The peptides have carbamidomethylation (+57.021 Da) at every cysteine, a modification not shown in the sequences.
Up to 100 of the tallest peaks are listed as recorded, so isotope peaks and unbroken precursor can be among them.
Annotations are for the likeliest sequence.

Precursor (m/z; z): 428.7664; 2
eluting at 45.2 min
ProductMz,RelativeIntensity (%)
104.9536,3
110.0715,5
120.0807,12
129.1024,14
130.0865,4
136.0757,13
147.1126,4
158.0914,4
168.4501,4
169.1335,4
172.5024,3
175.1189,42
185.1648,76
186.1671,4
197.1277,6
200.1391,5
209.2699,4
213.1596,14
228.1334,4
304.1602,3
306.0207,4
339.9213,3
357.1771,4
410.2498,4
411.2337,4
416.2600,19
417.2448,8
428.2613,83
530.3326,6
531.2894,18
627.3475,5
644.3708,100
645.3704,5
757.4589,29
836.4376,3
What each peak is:
175.1189  y1 +R
304.1602  y2 +E
417.2448  y3 +L
530.3326  y4 +I
644.3708  y5 +N
757.4589  y6 +L
213.1596  b2 +VL
158.0914  y1-NH3
627.3475  y5-NH3
185.1648  a2
200.1391  LN-CO internal
228.1334  LN internal
186.1671  a2 isotope
645.3704  y5 isotope
Candidates, best first:
1. VLNILER, 80%
2. VLLDQLR, 20%

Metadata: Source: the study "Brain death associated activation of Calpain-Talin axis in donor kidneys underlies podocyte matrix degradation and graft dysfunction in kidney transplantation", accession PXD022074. organism=Homo sapiens. Sample conditions: run type: fraction series; material: kidney cortex biopsy, pooled; fraction: gel slice 14. Protease: trypsin. For these measurements the instrument was Q Exactive HF.